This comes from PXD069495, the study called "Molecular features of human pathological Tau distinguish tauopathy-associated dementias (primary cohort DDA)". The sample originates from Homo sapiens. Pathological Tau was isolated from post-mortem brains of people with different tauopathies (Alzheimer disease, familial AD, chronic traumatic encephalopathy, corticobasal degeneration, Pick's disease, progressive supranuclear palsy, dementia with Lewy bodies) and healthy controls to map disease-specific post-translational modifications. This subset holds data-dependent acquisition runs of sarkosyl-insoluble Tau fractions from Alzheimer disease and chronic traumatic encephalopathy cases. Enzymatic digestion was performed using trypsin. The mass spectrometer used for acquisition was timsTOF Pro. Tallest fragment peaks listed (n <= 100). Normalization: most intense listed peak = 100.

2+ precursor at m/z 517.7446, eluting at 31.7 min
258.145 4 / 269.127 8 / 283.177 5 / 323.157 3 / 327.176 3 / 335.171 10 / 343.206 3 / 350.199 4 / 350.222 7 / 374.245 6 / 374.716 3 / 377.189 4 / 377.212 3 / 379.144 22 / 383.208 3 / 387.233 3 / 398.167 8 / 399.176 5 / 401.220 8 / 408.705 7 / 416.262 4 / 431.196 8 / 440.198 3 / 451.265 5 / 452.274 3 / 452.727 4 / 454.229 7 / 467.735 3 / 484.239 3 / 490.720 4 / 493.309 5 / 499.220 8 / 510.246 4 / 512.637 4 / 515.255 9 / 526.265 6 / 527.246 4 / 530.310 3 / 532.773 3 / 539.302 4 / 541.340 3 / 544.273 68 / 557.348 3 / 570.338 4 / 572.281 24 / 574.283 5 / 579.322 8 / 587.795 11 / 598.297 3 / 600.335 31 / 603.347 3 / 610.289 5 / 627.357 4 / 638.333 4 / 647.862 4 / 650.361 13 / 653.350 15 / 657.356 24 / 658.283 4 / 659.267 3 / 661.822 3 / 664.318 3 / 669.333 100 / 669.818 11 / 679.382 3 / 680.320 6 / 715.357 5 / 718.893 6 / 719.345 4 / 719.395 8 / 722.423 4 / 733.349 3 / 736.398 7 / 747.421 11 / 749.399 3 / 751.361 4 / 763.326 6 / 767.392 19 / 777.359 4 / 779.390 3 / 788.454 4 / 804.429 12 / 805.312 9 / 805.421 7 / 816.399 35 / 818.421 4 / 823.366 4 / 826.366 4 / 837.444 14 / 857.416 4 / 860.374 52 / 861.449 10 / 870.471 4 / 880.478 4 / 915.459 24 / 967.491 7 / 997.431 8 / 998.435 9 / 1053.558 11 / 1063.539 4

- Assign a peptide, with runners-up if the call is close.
  SMFPGNPER (0.99)

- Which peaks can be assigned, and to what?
    269.127 internal-PGN
  335.171 y6++
  383.208 y3-H2O+
  398.167 internal-GNPE
  401.220 y3+
  408.705 y7++
  515.255 y4+
  572.281 y5+
  669.333 y6+
  816.399 y7+
  860.374 b8+

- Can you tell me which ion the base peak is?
  m/z 669.333 is labelled y6+, which refers to the last 6 residues (PGNPER), charge 1+.

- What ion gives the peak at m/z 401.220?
  m/z 401.220 corresponds to y3+, i.e. the last 3 residues (PER), charge 1+.

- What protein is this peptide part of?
  Solute carrier family 12 member 5 (SLC12A5, Q9H2X9), residues 835 to 843.

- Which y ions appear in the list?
  y3, y4, y5, y6 and y7.